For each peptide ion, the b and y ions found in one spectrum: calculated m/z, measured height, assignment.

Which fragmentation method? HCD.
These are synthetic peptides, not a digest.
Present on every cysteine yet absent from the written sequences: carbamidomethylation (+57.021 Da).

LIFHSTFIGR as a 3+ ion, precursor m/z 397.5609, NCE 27
175.12 52 y1
232.14 21 y2
345.22 30 y3
409.22 89 y7++
482.75 64 y8++
492.29 73 y4
539.30 35 y9++
593.34 22 y5
680.37 100 y6
817.43 17 y7

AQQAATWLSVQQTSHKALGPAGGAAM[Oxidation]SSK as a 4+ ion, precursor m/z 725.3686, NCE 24
147.11 7 y1
200.10 100 b2
328.16 26 b3
399.20 16 b4
446.71 15 y10++
470.24 13 b5
475.22 6 y11++
539.25 5 y5
571.28 6 b6
667.31 8 y7
677.01 11 y21+++
699.86 6 y15++
714.70 20 y22+++
724.33 8 y8
743.38 9 y16++
776.73 17 y23+++
793.90 10 y17++
810.41 30 y24+++
811.09 29 b25+++
834.09 33 y25+++
857.77 42 y26+++
889.11 9 b27+++
892.42 16 y10
900.46 75 y27+++
921.96 11 y19++
949.44 13 y11
1015.01 20 y21++
1062.52 8 y12
1071.55 12 y22++
1164.59 7 y23++

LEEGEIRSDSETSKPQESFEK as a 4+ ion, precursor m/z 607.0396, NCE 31
147.11 13 y1
243.13 36 b2
276.16 4 y2
372.18 3 b3
423.22 1 y3
432.71 11 y7++
496.76 4 y8++
510.26 4 y4
540.27 3 y9++
590.80 7 y10++
596.29 2 b16+++
623.31 11 y16+++
666.32 4 y17+++
685.33 33 y18+++
698.83 8 y12++
728.34 100 y19+++
771.36 50 y20+++
864.41 32 y7

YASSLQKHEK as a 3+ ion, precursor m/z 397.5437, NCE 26
147.11 8 y1
207.11 35 y3++
235.11 13 b2
276.16 3 y2
391.73 4 y6++
413.21 9 y3
435.25 8 y7++
478.76 91 y8++
514.28 100 y9++
669.37 5 y5
782.45 3 y6

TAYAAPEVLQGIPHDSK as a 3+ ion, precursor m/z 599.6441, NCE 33
147.11 21 y1
173.09 44 b2
234.14 16 y2
336.16 19 b3
349.17 11 y3
407.19 7 b4
478.23 12 b5
486.23 13 y4
497.77 4 y9++
547.30 5 y10++
583.28 100 y5
660.35 56 y12++
695.87 15 y13++
696.37 16 y6
704.33 6 b7
753.39 31 y7
881.45 12 y8
994.53 16 y9
1093.60 6 y10
1319.70 8 y12

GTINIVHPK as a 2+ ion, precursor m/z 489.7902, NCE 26
147.11 4 y1
159.08 14 b2
244.17 45 y2
272.16 3 b3
354.21 4 y6++
381.22 24 y3
386.20 11 b4
410.76 38 y7++
461.28 6 y8++
480.29 49 y4
499.29 8 b5
593.38 32 y5
598.36 4 b6
707.42 100 y6
735.41 17 b7
820.50 25 y7
832.47 2 b8

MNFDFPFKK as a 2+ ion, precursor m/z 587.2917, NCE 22
147.11 23 y1
246.09 100 b2
275.21 8 y2
393.16 20 b3
422.28 3 y3
464.75 20 y7++
508.19 42 b4
519.33 40 y4
521.77 68 y8++
655.25 12 b5
666.40 61 y5
752.31 2 b6
781.42 48 y6
899.38 5 b7
928.49 100 y7
1027.47 7 b8
1042.54 37 y8

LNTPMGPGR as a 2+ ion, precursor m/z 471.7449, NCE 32
175.12 10 y1
228.13 44 b2
307.66 34 y6++
329.18 14 b3
358.18 7 y7++
386.21 33 y4
517.26 26 y5
614.30 100 b6
614.31 100 y6
715.36 26 y7
829.40 10 y8

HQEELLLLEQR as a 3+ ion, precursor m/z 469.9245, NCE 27
175.12 6 y1
262.61 2 b4++
266.12 8 b2
273.16 9 y4++
303.18 26 y2
319.15 3 b5++
329.70 7 y5++
375.69 4 b6++
386.24 1 y6++
395.17 4 b3
432.22 59 y3
524.21 30 b4
545.30 100 y4
637.29 86 b5
658.39 72 y5
750.38 72 b6
771.47 10 y6
863.46 22 b7

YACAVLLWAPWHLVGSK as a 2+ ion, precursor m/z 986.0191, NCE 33
147.11 10 y1
234.14 3 y2
235.11 10 b2
291.17 17 y3
390.23 13 y4
395.14 44 b3
466.18 42 b4
503.32 17 y5
565.24 31 b5
640.38 30 y6
647.36 3 y11++
678.33 31 b6
791.41 27 b13++
791.41 27 b7
826.46 8 y7
904.49 13 y16++
923.51 100 y8
977.49 8 b8
994.55 64 y9
1048.53 8 b9
1180.63 59 y10
1293.71 40 y11
1406.79 35 y12
1505.86 8 y13
1576.90 2 y14

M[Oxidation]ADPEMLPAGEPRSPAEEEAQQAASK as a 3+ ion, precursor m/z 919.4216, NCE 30
147.11 2 y1
219.08 19 b2
234.14 6 y2
305.18 4 y3
334.11 14 b3
376.22 6 y4
504.28 2 y5
560.20 4 b5
632.34 1 y6
691.24 5 b6
703.37 4 y7
799.89 20 y15++
804.33 15 b7
864.41 2 y16++
892.92 6 y17++
928.44 5 y18++
961.46 3 y9
976.97 100 y19++
1033.51 19 y20++
1099.03 4 y21++
1163.55 2 y22++
1212.08 22 y23++
1269.59 4 y24++

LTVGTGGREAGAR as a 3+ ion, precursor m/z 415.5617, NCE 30
175.12 6 y1
215.14 11 b2
303.18 1 y3
358.69 1 y7++
374.21 3 y4
387.20 4 y8++
437.73 6 y9++
466.24 60 y10++
471.75 4 b10++
503.26 2 y5
515.77 100 y11++
529.30 2 b6
566.30 53 y12++
874.45 1 y9

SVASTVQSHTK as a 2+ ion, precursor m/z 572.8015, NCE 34
147.11 4 y1
187.11 100 b2
248.16 10 y2
258.14 27 b3
345.18 4 b4
350.19 3 y6++
385.22 17 y3
400.72 8 y7++
444.23 13 y8++
446.22 1 b5
449.22 2 b9++
472.25 26 y4
479.75 22 y9++
529.29 3 y10++
545.29 1 b6
600.31 30 y5
673.35 1 b7
699.38 29 y6
760.38 1 b8
800.43 28 y7
887.46 48 y8
897.44 1 b9
958.50 87 y9
998.49 1 b10
1057.56 1 y10